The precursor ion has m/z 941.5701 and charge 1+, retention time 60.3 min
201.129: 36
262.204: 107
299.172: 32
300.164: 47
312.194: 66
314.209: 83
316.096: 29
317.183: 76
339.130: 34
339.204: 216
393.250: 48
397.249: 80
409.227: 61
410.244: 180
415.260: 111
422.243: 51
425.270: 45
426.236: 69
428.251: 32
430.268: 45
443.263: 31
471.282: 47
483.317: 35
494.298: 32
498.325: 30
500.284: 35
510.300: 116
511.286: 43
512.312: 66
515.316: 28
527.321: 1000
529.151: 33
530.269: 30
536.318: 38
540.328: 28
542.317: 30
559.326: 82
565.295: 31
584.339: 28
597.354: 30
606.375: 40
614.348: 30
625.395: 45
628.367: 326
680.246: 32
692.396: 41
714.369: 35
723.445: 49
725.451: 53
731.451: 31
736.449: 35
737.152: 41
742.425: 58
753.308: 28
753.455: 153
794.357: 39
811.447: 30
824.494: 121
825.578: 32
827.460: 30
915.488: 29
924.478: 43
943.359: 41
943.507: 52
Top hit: SLITPLQAV (prob. 99%)
Theoretical neutral mass: 940.5593 Da; Error: +3.7 ppm; Explained intensity: 61%; Cleavages seen: 6 of 8; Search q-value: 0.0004; Source protein: DNA-dependent protein kinase catalytic subunit (PRKDC, P78527); Position in protein: 2789-2797; Taxon: Homo sapiens; Measured neutral mass: 940.563 Da; Order taken from the database: S1-I3
What each peak is: 317.183: y3, 430.268: y4, 527.321: y5, 628.367: y6, 314.209: b3, 415.260: b4, 512.312: b5, 625.395: b6, 753.455: b7, 824.494: b8, 299.172: y3-H2O, 510.300: y5-NH3, 723.445: y7-H2O, 397.249: b4-H2O, 494.298: b5-H2O, 725.451: a7, 312.194: internal ITP, 339.204: internal PLQ, 410.244: internal PLQA

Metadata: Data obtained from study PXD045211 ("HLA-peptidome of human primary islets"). Taxon: Homo sapiens. Experimental condition: material: pancreatic islets; clinical group: non-diabetic donor; treatment: none (untreated); extract: HLA class I-bound peptides (W6/32 immunoprecipitation). Protease treatment was omitted before the peptides were measured. Spectra from timsTOF SCP.